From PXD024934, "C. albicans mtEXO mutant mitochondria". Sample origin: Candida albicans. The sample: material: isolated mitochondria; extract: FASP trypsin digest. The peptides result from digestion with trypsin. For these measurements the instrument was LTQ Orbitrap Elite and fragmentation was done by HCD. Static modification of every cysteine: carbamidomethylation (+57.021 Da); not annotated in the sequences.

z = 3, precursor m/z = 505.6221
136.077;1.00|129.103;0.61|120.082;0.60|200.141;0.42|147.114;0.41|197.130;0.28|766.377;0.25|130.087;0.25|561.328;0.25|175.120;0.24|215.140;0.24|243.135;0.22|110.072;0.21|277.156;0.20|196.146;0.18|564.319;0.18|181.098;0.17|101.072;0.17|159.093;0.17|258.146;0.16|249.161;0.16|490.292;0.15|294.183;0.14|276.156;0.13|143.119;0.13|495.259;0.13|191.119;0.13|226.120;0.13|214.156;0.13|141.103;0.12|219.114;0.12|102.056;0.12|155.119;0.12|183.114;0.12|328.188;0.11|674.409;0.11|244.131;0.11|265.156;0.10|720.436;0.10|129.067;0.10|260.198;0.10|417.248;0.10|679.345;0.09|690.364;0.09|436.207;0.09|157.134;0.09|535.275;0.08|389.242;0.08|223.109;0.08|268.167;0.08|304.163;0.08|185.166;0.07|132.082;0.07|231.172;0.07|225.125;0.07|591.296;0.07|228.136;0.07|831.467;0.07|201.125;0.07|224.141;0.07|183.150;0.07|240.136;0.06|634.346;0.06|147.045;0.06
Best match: NIDKLEQIATLEK - secure, 99%
Mods: none; Precursor mass error: +6.1 ppm; Explained intensity: 28%; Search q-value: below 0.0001; Observed mass: 1513.844 Da; Order taken from the database: N1-I2, D3-Q7
Marked peaks: 147.114 is y1+, 276.156 is y2+, 389.242 is y3+, 490.292 is y4+, 561.328 is y5+, 674.409 is y6+, 228.136 is b2+, 129.103 is y1-H2O+, 130.087 is y1-NH3+, 258.146 is y2-H2O+, 200.141 is a2+, 101.072 is immonium Q, 102.056 is immonium E